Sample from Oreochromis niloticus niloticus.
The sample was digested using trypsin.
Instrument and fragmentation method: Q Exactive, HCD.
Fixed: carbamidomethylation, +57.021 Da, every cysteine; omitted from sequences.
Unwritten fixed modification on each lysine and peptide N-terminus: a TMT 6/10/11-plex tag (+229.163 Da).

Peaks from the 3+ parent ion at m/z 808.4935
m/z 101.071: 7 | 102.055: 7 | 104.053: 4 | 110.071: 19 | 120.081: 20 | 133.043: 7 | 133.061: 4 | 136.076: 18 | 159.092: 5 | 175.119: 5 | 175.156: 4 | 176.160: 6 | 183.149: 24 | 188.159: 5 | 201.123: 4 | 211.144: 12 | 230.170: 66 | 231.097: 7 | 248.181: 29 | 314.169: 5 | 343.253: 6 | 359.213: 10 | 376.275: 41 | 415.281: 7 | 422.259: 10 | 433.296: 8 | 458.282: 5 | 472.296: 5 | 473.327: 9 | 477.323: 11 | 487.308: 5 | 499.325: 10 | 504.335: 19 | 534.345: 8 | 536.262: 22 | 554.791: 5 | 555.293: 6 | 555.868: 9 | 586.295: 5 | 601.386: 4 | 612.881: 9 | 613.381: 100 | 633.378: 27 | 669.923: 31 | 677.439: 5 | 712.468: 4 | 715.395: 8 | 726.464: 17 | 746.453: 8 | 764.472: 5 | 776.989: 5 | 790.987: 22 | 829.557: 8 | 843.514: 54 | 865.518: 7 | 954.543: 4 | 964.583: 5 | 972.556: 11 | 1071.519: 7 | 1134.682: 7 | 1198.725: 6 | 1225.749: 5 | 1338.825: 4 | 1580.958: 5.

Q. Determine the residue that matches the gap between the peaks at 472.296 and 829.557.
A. Subtraction gives 357.261, which matches the residue mass of lysine (K) with a TMT 6/10/11-plex tag (357.258).

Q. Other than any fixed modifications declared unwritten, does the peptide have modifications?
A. No, nothing to report.

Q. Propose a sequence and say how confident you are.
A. EIKPALDLLEPIEQK - 0.99

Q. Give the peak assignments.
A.
101.071 → Imm-Q
102.055 → Imm-E
183.149 → int PI-CO
211.144 → int PI
230.170 → intact tag
359.213 → b1
376.275 → y1
415.281 → b3 2+
422.259 → y5 2+
472.296 → b2
487.308 → y2-NH3
499.325 → b5 2+
504.335 → y2
555.868 → b6 2+
613.381 → b7 2+
633.378 → y3
669.923 → b8 2+
726.464 → b9 2+
746.453 → y4
790.987 → b10 2+
829.557 → b3
843.514 → y5
954.543 → y6-H2O
972.556 → y6
1198.725 → y8
1225.749 → b7
1580.958 → b10

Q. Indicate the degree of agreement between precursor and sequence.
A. The m/z calculates to 808.4958, so the error is -2.8 ppm.

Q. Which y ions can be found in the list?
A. y1, y2, y3, y4, y5, y6 and y8.

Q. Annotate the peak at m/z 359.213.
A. m/z 359.213 is identified as b1, representing the first residue (E), charge 1+.

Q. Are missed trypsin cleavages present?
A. No missed sites.